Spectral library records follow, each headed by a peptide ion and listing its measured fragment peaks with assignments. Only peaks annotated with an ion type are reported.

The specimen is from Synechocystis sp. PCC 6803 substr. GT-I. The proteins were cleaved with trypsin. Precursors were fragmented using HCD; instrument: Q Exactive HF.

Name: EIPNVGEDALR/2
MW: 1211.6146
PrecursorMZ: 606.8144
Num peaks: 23
86.097 7 immonium L/I
102.055 3 a1
175.119 7 y1
184.108 8 internal-PN-28
212.103 62 internal-PN
215.139 57 a2
225.123 3 b2-18
243.134 7 b2
288.203 2 y2
311.171 20 internal-PNV
359.240 11 y3
474.267 12 y4
476.745 2 y9-18^2
477.238 20 y9-17^2
485.751 100 y9^2
603.310 8 y5
612.263 2 internal-PNVGED
660.331 68 y6
759.400 37 y7
856.416 5 y8-17
873.442 31 y8
953.472 2 y9-17
970.495 57 y9
Reliability: almost certain, 99%

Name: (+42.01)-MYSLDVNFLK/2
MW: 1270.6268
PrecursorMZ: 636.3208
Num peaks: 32
104.053 7 immonium M
120.081 2 immonium F
129.102 2 y1-18
130.086 3 y1-17
136.076 100 immonium Y
146.063 9 a1
147.113 5 y1
173.128 3 internal-SL-28
174.058 6 b1
201.124 2 internal-SL
223.108 9 internal-YS-28
233.092 7 internal-YS-18
251.103 9 internal-YS
260.197 6 y2
262.119 2 internal-NF
316.151 2 internal-SLD
329.145 4 internal-DVN
337.122 9 b2
361.187 2 internal-VNF
375.204 2 internal-NFL
406.143 11 b3-18
407.265 5 y3
424.153 3 b3
476.214 4 internal-DVNF
479.216 2 internal-YSLD
521.308 9 y4
620.377 8 y5
718.379 2 y6-17
735.404 23 y6
848.488 19 y7
935.520 30 y8
1098.584 6 y9
Reliability: almost certain, 99%